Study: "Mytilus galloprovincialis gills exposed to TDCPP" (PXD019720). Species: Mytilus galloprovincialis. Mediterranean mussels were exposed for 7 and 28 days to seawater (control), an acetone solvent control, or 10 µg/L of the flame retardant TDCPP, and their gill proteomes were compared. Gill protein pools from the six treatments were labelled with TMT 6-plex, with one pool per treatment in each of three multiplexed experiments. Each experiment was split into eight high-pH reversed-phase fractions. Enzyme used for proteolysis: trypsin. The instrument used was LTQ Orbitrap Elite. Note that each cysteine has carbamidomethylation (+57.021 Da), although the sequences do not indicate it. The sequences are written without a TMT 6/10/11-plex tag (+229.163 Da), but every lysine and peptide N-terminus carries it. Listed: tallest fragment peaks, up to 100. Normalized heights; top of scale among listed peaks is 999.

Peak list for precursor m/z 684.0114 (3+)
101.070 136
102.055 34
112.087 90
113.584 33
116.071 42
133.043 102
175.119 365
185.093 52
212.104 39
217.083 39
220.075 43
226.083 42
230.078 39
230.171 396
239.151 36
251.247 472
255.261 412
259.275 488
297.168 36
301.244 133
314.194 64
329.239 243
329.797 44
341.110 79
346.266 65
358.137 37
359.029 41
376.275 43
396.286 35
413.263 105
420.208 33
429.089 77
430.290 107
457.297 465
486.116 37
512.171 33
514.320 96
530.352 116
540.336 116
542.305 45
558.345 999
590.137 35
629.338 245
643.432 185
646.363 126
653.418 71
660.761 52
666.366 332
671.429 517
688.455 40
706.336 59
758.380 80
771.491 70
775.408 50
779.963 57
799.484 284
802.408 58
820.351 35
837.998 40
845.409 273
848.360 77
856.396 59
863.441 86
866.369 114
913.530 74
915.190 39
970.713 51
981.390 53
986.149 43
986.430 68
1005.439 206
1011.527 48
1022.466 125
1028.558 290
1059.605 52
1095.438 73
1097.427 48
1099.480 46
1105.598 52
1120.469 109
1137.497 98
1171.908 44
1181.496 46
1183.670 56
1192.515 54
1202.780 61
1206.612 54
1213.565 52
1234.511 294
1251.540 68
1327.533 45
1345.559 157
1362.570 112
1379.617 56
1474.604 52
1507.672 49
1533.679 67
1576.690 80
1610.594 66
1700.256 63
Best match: VQTLQNDCSESEVRR
Confidence in the match: secure, 99%
Elemental formula: C79[13C]4H141N26[15N]O31S | Precursor error: +0.6 ppm | Matched intensity: 60% | Bonds covered: 11 of 14 | From protein: Rootletin (MGAL_10B000947, A0A8B6DRF6) | Position in protein: 120-134 | Neutral mass: 2049.012 Da
Ion assignments:
101.070,immonium Q
102.055,immonium E
112.087,immonium R-NH3
133.043,immonium C(cam)
175.119,y1
217.083,int. SE
230.078,int. ND
230.171,cleaved tag
301.244,a1
314.194,y2-NH3
329.239,b1
358.137,int. QND
413.263,y3-NH3
430.290,y3
457.297,b2
530.352,a3
540.336,b3-H2O
542.305,y4-NH3
558.345,b3
629.338,y5-NH3
643.432,a4
646.363,y5
653.418,b4-H2O
671.429,b4
758.380,y6-NH3
771.491,a5
775.408,y6
799.484,b5
845.409,y7-NH3
913.530,b6
1005.439,y8-NH3
1011.527,b7-NH3
1022.466,y8
1028.558,b7
1120.469,y9-NH3
1137.497,y9
1234.511,y10-NH3
1251.540,y10
1362.570,y11-NH3
1576.690,y13-NH3